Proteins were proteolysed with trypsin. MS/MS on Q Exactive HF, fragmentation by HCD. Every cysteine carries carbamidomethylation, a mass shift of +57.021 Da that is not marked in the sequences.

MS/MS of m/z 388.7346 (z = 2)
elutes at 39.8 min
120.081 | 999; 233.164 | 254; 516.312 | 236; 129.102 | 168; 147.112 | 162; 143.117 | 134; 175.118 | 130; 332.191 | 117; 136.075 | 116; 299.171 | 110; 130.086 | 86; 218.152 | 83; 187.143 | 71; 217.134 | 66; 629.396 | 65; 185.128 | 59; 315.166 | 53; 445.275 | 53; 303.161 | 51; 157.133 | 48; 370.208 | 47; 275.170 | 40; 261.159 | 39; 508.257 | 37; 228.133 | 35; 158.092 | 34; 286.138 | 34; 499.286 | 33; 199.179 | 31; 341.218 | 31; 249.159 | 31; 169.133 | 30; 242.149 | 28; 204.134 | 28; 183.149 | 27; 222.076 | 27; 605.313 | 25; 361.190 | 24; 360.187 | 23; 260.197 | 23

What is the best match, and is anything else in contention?
FLALNAK
ID confidence: firm, 99%

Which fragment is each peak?
* 147.112 = y1
* 218.152 = y2
* 516.312 = y5
* 629.396 = y6
* 261.159 = b2
* 445.275 = b4
* 129.102 = y1-H2O
* 130.086 = y1-NH3
* 315.166 = y3-NH3
* 499.286 = y5-NH3
* 233.164 = a2
* 157.133 = int. LA-CO
* 185.128 = int. LA
* 228.133 = int. LN
* 299.171 = int. ALN
* 370.208 = int. ALNA
* 120.081 = Imm-F

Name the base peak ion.
The peak at m/z 120.081 is the ion Imm-F, which here means the immonium ion of phenylalanine.

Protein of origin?
HAUS augmin-like complex subunit 3 (Haus3, Q8QZX2), residues 134 to 140.

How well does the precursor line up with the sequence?
The theoretical m/z is 388.7369, which gives an error of -5.9 ppm.

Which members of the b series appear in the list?
b2 and b4.